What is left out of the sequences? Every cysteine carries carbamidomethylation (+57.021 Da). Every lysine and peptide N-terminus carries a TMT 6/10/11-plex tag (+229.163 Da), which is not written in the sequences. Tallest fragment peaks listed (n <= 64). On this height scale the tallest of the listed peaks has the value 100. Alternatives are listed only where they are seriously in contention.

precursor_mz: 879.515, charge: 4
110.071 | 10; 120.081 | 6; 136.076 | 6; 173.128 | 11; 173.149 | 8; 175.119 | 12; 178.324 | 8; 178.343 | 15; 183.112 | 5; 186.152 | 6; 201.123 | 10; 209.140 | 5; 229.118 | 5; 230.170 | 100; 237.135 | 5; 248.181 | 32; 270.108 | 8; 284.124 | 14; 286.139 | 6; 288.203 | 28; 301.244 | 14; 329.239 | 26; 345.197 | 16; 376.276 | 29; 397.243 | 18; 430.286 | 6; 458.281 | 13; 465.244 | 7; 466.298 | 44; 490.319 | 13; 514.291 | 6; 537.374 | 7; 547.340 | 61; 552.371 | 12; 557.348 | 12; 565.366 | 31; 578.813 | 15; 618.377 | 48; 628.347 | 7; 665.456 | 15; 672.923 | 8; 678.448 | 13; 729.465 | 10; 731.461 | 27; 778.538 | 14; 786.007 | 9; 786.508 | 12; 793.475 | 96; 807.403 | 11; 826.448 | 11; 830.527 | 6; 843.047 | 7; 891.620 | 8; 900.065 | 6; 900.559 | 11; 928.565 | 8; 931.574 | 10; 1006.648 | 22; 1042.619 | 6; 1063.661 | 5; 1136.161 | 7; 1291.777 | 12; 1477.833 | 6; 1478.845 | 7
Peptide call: VHVIDPPKIILDGLDADNTVTVIAGNK (99%)
Bond coverage: 18 of 26 | Protein: Myosin-binding protein C, slow-type (MYBPC1, Q00872) | Protein positions: 516-542 | Protein's organism: Homo sapiens | Neutral mass: 3514.031 Da
Peak assignments:
| m/z | ion |
|---|---|
| 110.071 | imm(H) |
| 173.128 | internal-TV-CO |
| 183.112 | internal-TV-H2O |
| 201.123 | internal-TV |
| 209.140 | internal-HV-CO |
| 229.118 | internal-ID |
| 230.170 | whole tag |
| 237.135 | internal-HV |
| 286.139 | internal-LDG |
| 301.244 | a1 |
| 329.239 | b1 |
| 376.276 | y1 |
| 397.243 | b5(2+) |
| 465.244 | internal-HVID |
| 466.298 | b2 |
| 490.319 | y2 |
| 537.374 | a3 |
| 547.340 | y3 |
| 552.371 | internal-PPK |
| 557.348 | y9-H2O(2+) |
| 565.366 | b3 |
| 618.377 | y4 |
| 665.456 | internal-PPKI |
| 672.923 | b8(2+) |
| 678.448 | b4 |
| 729.465 | b9(2+) |
| 731.461 | y5 |
| 778.538 | internal-PPKII |
| 786.007 | b10(2+) |
| 786.508 | b10(2+) M+1 |
| 793.475 | b5 |
| 830.527 | y6 |
| 891.620 | internal-PPKIIL |
| 900.065 | b12(2+) |
| 900.559 | b12(2+) M+1 |
| 928.565 | b13(2+) |
| 931.574 | y7 |
| 1042.619 | b15(2+) |

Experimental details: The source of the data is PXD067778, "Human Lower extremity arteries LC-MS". In terms of species, the sample is from Homo sapiens. Conditions of this sample: material: lower extremity artery. The digesting enzyme was trypsin. Spectra were acquired by HCD fragmentation; the instrument was TripleTOF 5600.